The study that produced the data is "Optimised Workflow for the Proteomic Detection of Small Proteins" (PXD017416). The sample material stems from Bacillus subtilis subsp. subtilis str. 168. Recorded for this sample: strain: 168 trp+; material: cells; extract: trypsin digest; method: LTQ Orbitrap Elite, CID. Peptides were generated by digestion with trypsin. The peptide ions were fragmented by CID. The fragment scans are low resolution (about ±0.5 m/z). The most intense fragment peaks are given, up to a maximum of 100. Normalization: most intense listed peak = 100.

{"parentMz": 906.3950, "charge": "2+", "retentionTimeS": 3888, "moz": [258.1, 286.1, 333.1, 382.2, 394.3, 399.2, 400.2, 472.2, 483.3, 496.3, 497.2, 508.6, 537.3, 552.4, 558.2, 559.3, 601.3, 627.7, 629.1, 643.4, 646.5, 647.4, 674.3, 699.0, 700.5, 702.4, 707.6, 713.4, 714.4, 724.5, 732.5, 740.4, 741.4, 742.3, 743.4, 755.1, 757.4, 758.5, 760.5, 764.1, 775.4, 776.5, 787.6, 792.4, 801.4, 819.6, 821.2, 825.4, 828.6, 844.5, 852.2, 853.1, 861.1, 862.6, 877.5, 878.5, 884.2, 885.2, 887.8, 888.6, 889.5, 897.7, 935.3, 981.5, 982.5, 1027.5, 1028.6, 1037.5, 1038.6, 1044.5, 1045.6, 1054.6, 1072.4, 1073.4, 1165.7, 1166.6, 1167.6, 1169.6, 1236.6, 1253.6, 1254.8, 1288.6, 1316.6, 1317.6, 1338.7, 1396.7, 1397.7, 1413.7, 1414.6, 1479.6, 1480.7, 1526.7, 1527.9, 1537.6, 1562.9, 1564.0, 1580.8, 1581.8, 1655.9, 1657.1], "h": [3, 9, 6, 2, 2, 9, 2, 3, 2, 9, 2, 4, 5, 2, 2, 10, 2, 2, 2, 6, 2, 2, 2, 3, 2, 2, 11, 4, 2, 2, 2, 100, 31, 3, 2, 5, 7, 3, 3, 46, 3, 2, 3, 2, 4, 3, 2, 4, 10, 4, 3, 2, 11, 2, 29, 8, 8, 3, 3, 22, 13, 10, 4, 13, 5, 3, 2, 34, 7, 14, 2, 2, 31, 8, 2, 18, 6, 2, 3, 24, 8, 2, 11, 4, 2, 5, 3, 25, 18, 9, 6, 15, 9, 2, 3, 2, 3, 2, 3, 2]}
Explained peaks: {"333.1": "y3 +TGR", "496.3": "y4 +Y", "643.4": "y5 +F", "740.4": "y6 +P", "877.5": "y7 +H", "1037.5": "y8 +C[Carbamidomethyl]", "1166.6": "y9 +E", "1253.6": "y10 +S", "1413.7": "y11 +C[Carbamidomethyl]", "707.6": "y11²⁺", "1526.7": "y12 +I", "764.1": "y12²⁺", "828.6": "y13²⁺ +E", "286.1": "b2 +[Carbamidomethyl]-VE", "399.2": "b3 +I", "559.3": "b4 +C[Carbamidomethyl]", "775.4": "b6 +SE", "935.3": "b7 +C[Carbamidomethyl]", "1072.4": "b8 +H", "1169.6": "b9 +P", "1316.6": "b10 +F", "1479.6": "b11 +Y", "1580.8": "b12 +T", "1236.6": "y10-NH3", "757.4": "b6-H2O", "258.1": "a2", "1044.5": "a8", "1288.6": "a10", "897.7": "parent-H2O²⁺", "400.2": "b3+i", "497.2": "y4+i", "741.4": "y6+i", "758.5": "b6-H2O+i", "878.5": "y7+i", "1038.6": "y8+i", "1073.4": "b8+i", "1167.6": "y9+i", "1254.8": "y10+i", "1317.6": "b10+i", "1414.6": "y11+i", "1480.7": "b11+i", "1527.9": "y12+i", "1581.8": "b12+i"}
Leading candidate: [Carbamidomethyl]-VEIC[Carbamidomethyl]SEC[Carbamidomethyl]HPFYTGR
Chance of being right: 0.85
Mods: carbamidomethylation on the N-terminus, carbamidomethylation on C4 and carbamidomethylation on C7
Calculated monoisotopic mass: 1810.7767 Da
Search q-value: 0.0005
Source protein: Large ribosomal subunit protein bL31 (rpmE, Q03223)
Location: 33-46
Taxon: Bacillus subtilis
Residues the ladder does not order: G13-R14